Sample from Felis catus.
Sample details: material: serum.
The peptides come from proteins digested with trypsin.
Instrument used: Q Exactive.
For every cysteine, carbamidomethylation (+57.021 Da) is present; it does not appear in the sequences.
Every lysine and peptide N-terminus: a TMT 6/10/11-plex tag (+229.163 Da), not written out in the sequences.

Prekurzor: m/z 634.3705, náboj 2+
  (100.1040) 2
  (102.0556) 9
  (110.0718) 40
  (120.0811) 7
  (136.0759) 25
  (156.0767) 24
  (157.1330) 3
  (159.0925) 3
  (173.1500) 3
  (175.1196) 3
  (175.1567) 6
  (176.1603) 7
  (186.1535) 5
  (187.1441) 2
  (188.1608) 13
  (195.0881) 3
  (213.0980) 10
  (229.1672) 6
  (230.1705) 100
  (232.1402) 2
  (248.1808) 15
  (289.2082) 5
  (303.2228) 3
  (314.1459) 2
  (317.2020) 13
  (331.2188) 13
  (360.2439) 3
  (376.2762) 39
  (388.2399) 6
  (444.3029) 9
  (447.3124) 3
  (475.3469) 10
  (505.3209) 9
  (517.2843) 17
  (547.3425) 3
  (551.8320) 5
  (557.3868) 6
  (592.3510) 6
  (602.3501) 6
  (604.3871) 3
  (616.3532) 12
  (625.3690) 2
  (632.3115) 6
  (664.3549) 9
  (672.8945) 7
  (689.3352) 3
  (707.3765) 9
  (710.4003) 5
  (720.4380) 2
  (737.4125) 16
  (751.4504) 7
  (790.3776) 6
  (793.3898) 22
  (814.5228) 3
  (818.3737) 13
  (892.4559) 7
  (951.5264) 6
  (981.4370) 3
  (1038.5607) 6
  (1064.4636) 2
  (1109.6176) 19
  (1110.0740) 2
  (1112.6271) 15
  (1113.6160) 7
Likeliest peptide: SAEFEVK - 0.99
Molecular formula: C52[13C]8H96N10[15N]2O17; Monoisotopic mass: 1266.7225 Da; Mass error: +3.1 ppm; Cleavages seen: 6 of 6; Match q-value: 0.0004; Neutral mass: 1266.726 Da; Specificity: one end was not made by the enzyme
Peak identities:
y(1)	376.2762
y(2)	475.3469
y(3)	604.3871
y(4)	751.4504
y(6)	951.5264
b(1)	317.2020
b(2)	388.2399
b(3)	517.2843
b(4)	664.3549
b(5)	793.3898
b(6)	892.4559
a(1)	289.2082
a(2)	360.2439
precursor-H2O++	625.3690
E immonium	102.0556
F immonium	120.0811
whole tag	230.1705